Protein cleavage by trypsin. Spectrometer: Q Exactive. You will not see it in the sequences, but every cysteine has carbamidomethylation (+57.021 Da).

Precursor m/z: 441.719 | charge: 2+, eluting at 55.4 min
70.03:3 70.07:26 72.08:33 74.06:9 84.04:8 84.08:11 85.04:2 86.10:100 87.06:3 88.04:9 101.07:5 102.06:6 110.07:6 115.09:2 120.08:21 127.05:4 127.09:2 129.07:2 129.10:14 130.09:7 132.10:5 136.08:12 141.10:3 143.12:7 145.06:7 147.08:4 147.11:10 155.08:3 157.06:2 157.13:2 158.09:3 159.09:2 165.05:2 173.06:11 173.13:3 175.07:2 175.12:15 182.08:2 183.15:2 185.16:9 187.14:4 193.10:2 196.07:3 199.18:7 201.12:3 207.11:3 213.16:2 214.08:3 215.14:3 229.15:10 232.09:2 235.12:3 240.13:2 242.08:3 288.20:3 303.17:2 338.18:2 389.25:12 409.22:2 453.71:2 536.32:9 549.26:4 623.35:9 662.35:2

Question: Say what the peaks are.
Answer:
- 175.12: y1 +R
- 288.20: y2 +L
- 389.25: y3 +T
- 536.32: y4 +F
- 623.35: y5 +S
- 173.06: b2 +DG
- 158.09: y1-NH3
- 303.17: y5-H2O²⁺
- 242.08: b3-H2O
- 88.04: a1
- 145.06: a2
- 232.09: a3
- 147.08: SS-CO internal
- 157.06: SS-H2O internal
- 175.07: SS internal
- 187.14: TL-CO internal
- 215.14: TL internal
- 74.06: immonium T
- 86.10: immonium L/I
- 120.08: immonium F

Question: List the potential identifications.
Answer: DGSSFTLR (almost certain)